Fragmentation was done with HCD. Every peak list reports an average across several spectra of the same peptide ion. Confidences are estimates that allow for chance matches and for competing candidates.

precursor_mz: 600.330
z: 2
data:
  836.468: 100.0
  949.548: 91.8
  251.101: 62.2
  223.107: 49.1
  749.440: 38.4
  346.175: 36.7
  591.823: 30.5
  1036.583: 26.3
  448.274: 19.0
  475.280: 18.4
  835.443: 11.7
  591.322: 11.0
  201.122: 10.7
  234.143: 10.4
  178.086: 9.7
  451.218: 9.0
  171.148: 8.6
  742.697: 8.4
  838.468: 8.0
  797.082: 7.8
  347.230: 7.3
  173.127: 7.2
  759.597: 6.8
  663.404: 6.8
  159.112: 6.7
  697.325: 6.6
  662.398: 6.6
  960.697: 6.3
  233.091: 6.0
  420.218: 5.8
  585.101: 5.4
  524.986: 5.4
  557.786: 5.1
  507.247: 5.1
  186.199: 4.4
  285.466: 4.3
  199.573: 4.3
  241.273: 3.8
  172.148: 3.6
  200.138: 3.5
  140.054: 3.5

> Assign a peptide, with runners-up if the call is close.
YSLSSTLTLSK (99%)

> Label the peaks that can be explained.
int SL-CO = 173.127 | int SL = 201.122 | a2 = 223.107 | b2-H2O = 233.091 | y2 = 234.143 | b2 = 251.101 | b3-H2O = 346.175 | y3 = 347.230 | y4 = 448.274 | b4 = 451.218 | y9++ = 475.280 | p-H2O++ = 591.322 | y6 = 662.398 | y7 = 749.440 | y8 = 836.468 | y9 = 949.548 | y10 = 1036.583